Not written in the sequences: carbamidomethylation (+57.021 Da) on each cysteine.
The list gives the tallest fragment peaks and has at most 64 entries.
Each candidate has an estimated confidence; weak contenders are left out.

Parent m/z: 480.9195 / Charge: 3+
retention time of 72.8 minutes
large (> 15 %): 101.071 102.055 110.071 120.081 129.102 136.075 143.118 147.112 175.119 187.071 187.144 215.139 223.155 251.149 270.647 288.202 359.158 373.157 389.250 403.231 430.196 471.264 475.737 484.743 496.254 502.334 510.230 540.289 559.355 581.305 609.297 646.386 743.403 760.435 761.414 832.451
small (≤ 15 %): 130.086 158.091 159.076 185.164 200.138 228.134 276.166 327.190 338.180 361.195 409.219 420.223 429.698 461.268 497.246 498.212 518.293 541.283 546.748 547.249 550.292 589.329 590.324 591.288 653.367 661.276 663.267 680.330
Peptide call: HLSDGVADSGLTLR - 99%
Mods: none
Molecular formula: C60H101N19O22
Calculated mass: 1439.7369 Da
Error: -0.1 ppm
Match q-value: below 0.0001
Precursor neutral mass: 1439.737 Da
Order taken from the database: H1-L2, D4-G5
Ion assignments: 110.071 immonium H, 158.091 y1-NH3, 159.076 internal-AD-CO, 175.119 y1, 187.071 internal-AD, 187.144 internal-LT-CO, 215.139 internal-LT, 223.155 a2, 228.134 internal-GVA, 251.149 b2, 288.202 y2, 338.180 b3, 359.158 internal-SDGV, 389.250 y3, 502.334 y4, 510.230 b5, 559.355 y5, 581.305 a6, 591.288 b6-H2O, 609.297 b6, 646.386 y6, 680.330 b7, 743.403 y7-H2O, 761.414 y7, 832.451 y8

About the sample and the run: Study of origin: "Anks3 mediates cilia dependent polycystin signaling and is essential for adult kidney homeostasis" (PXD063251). Taxon: Mus musculus. Proteolysis was carried out with trypsin. Spectra from Q Exactive Plus.